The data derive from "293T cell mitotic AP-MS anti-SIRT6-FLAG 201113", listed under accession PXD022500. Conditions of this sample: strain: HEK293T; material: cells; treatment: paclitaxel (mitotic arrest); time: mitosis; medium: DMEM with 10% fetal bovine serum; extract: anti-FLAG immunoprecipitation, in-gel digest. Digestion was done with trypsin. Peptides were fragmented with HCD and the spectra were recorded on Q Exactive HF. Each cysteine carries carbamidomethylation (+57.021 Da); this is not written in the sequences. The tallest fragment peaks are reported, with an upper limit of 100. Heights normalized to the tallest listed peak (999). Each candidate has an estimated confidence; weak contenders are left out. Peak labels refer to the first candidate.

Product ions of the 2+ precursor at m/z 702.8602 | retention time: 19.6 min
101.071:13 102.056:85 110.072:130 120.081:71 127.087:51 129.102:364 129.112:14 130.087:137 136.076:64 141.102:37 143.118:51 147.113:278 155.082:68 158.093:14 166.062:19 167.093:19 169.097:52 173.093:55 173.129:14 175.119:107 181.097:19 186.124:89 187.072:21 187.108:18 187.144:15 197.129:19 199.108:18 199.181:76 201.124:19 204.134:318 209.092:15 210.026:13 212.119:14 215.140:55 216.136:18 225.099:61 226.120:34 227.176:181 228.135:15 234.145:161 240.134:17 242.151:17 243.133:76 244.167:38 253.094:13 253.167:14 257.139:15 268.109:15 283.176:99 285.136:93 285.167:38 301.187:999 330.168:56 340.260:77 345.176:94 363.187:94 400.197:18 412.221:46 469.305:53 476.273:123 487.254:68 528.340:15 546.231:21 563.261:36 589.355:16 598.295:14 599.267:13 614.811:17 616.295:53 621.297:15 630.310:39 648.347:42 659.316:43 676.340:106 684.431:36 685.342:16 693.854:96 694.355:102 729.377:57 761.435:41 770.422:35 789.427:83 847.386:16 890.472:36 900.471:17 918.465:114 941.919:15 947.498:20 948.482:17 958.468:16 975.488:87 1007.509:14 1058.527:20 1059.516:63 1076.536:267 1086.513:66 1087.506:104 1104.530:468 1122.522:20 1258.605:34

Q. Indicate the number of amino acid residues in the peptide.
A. A total of 12 residues.

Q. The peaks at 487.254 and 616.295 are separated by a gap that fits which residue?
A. It works out to 129.041, which fits glutamate (E) (residue mass 129.043).

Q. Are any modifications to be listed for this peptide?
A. Nope.

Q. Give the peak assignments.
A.
| m/z | ion |
|---|---|
| 101.071 | a1 |
| 102.056 | immonium E |
| 127.087 | int. PG-CO |
| 129.102 | y1-H2O |
| 129.112 | immonium R |
| 130.087 | y1-NH3 |
| 136.076 | immonium Y |
| 147.113 | y1 |
| 155.082 | int. PG |
| 186.124 | y2-H2O |
| 187.072 | int. EG |
| 187.108 | y2-NH3 |
| 199.181 | int. IL-CO |
| 204.134 | y2 |
| 215.140 | int. LE-CO |
| 227.176 | int. IL |
| 243.133 | int. LE |
| 283.176 | y3-H2O |
| 285.167 | b2 |
| 301.187 | y3 |
| 400.197 | b3 |
| 412.221 | y4-H2O |
| 487.254 | y5 |
| 546.231 | b4-NH3 |
| 563.261 | b4 |
| 599.267 | y6-NH3 |
| 616.295 | y6 |
| 621.297 | b11-NH3++ |
| 648.347 | a5 |
| 659.316 | b5-NH3 |
| 676.340 | b5 |
| 693.854 | parent-H2O++ |
| 694.355 | parent-H2O++ isotope |
| 729.377 | y7 |
| 761.435 | a6 |
| 789.427 | b6 |
| 890.472 | a7 |
| 918.465 | b7 |
| 947.498 | a8 |
| 958.468 | b8-NH3 |
| 975.488 | b8 |
| 1076.536 | a9 |
| 1086.513 | b9-H2O |
| 1087.506 | b9-NH3 |
| 1104.530 | b9 |
| 1258.605 | b11 |

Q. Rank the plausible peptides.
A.
* QRDYILEGEPGK: 99%

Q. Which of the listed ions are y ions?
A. y1, y2, y3, y5, y6 and y7.

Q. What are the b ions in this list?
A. b2, b3, b4, b5, b6, b7, b8, b9 and b11.

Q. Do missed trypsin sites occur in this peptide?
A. 1 in total, after R2.

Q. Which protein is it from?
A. Signal recognition particle subunit SRP68 (SRP68, Q9UHB9), residues 361 to 372.